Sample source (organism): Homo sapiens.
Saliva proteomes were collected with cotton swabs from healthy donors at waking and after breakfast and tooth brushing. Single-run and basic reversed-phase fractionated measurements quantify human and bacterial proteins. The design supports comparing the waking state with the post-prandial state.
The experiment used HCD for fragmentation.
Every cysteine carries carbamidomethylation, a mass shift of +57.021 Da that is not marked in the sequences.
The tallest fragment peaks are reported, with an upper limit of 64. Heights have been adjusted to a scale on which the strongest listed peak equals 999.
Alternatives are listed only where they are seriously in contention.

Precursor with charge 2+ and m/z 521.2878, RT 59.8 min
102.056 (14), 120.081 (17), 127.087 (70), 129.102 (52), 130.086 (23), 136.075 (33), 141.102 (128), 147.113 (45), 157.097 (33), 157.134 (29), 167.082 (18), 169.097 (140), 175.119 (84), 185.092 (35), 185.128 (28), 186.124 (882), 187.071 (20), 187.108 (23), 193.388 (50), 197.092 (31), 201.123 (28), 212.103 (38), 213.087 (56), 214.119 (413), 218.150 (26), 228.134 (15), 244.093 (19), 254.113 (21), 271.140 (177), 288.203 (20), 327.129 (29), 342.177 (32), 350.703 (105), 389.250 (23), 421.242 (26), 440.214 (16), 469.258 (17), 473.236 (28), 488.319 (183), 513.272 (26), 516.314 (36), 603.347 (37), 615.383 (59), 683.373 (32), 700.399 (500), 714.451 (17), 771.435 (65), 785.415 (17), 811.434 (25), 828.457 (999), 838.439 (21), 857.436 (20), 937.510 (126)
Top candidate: NVGAPDVTLR
P(correct): 99%
Formula: C44H76N14O15
Theoretical neutral mass: 1040.5615 Da
Mass error: -0.4 ppm
Matched intensity: 82%
Bond coverage: 8 of 9
Source protein: Neuroblast differentiation-associated protein AHNAK (AHNAK, Q09666)
Position in protein: 5357-5366
Species: Homo sapiens
Peak labels: y8 828.457, a2 186.124, y6 700.399, b2 214.119, y4 488.319, b3 271.140, int(AP) 169.097, int(AP-CO) 141.102, y6^2+ 350.703, y1 175.119, y7 771.435, int(PD) 213.087, int(VG-CO) 129.102, y5 603.347, int(PD-CO) 185.092, int(VG) 157.097, y6-NH3 683.373, b4 342.177, b2-NH3 197.092, int(VT) 201.123, y8-NH3 811.434, y3 389.250, b3-NH3 254.113, y2 288.203, int(VGA) 228.134